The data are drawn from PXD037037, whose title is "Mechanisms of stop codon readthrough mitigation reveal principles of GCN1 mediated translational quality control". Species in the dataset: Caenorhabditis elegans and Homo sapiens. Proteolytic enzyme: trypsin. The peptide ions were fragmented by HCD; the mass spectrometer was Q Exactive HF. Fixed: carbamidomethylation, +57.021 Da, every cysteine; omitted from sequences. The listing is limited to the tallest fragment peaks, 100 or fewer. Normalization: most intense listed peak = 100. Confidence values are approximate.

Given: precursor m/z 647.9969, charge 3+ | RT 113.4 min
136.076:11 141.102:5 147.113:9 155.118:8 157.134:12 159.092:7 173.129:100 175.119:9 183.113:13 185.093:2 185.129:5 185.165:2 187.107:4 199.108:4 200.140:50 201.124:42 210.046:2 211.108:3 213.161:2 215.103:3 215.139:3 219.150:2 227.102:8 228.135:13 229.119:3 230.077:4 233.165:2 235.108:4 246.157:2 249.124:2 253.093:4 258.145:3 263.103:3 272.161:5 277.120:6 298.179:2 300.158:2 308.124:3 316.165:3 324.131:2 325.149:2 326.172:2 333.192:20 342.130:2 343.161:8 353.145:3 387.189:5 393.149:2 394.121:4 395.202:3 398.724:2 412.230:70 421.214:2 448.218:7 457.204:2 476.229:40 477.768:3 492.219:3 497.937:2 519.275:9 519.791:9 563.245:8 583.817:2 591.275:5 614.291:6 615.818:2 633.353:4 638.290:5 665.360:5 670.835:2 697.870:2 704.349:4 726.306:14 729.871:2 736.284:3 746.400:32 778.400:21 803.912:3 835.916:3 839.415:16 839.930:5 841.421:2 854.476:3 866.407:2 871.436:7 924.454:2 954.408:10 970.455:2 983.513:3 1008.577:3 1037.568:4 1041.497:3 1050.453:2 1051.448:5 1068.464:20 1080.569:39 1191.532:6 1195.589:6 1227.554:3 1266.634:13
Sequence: SLADPEVQEILRDPGM(ox)R (99%)
Modified residues: oxidation on M16
Calculated mass: 1940.9626 Da
Error: +3.2 ppm
Intensity explained: 43%
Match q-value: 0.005
Source protein: Stress-induced-phosphoprotein 1 (sti-1, O16259)
Protein's organism: Caenorhabditis elegans
Labelled peaks:
173.129 a2
412.230 y4-64
201.124 b2
476.229 y4
746.400 y13-64^2
778.400 y13^2
183.113 b2-18
175.119 y1
871.436 y15^2
272.161 b3
387.189 b4
835.916 y14^2
803.912 y14-64^2
326.172 int(PEV)
729.871 y12^2
583.817 y10-64^2
300.158 int(LAD)
615.818 y10^2
697.870 y12-64^2
342.130 int(DPE)